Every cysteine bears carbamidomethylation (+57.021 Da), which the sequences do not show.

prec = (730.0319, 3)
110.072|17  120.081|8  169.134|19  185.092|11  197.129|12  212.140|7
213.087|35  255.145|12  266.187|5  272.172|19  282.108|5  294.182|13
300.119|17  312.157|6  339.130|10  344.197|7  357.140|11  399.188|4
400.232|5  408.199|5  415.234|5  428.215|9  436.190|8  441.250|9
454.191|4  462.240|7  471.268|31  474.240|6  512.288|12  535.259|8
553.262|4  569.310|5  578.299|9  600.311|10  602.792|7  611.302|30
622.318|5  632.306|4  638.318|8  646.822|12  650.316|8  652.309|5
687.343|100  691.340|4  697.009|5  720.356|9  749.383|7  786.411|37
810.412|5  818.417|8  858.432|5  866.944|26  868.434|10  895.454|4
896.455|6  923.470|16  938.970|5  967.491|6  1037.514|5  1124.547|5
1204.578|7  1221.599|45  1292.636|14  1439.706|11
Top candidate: VPDSGPPVFAPSNHVSEAQPR
P(correct): 99%
Elemental formula: C96H146N28O31; Precursor mass error: +1.4 ppm; Intensity explained: 87%; Species: Homo sapiens; Residues whose order the peaks leave open: P20-R21
What each peak is: y6 (687.343), y11 (1221.599), y7 (786.411), int(PD) (213.087), y4 (471.268), y11^2+ (611.302), y16^2+ (866.944), a2 (169.134), y2 (272.172), immonium H (110.072), int(PDS) (300.119), y8 (923.470), y12 (1292.636), int(PPV) (294.182), b2 (197.129), int(PPVFA) (512.288), y12^2+ (646.822), y2-NH3 (255.145), y13 (1439.706), int(PS) (185.092), int(PDSG) (357.140), y5 (600.311), y13^2+ (720.356), int(PPVF) (441.250), b7 (650.316), y15^2+ (818.417), immonium F (120.081), int(PSNHV) (535.259), int(PVF) (344.197), y11-NH3^2+ (602.792), y8^2+ (462.240), y11-NH3 (1204.578), b8 (749.383), b10 (967.491), b3 (312.157), b9 (896.455), y20^3+ (697.009), a7 (622.318), y18^2+ (938.970), int(PDS-H2O) (282.108), y9 (1037.514), y16-NH3^2+ (858.432), y10 (1124.547), y3 (400.232), int(PVFA) (415.234), b6 (553.262), b4 (399.188), y17^2+ (895.454), b7-H2O (632.306), int(PDSGP) (454.191)

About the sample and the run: Source species: Homo sapiens. Fragmentation | HCD.